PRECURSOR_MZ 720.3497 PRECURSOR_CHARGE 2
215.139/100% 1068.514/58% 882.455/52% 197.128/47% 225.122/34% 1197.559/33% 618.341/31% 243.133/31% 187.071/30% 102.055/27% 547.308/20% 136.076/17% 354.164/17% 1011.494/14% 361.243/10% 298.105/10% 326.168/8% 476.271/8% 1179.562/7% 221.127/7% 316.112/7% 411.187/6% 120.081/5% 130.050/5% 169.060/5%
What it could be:
  ELEGEYTAADTLK (very strong, 99%)
Mods: none
Formula: C62H98N14O25
Error: +1.5 ppm
Order not shown by the fragments: E1-L2, Y6-T7, T11-K13
Peak assignments: {"361.243": "y3", "476.271": "y4", "547.308": "y5", "618.341": "y6", "882.455": "y8", "1011.494": "y9", "1068.514": "y10", "1197.559": "y11", "243.133": "b2", "1179.562": "y11-18", "225.122": "b2-18", "354.164": "b3-18", "411.187": "b4-18", "102.055": "a1", "215.139": "a2", "169.060": "int EG-18", "187.071": "int EG", "316.112": "int EGE", "136.076": "imm Y"}

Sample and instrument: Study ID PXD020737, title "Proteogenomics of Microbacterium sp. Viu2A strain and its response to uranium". Organism of origin: Microbacterium sp. The protein sample was treated with trypsin for digestion. The instrument used was Q Exactive HF.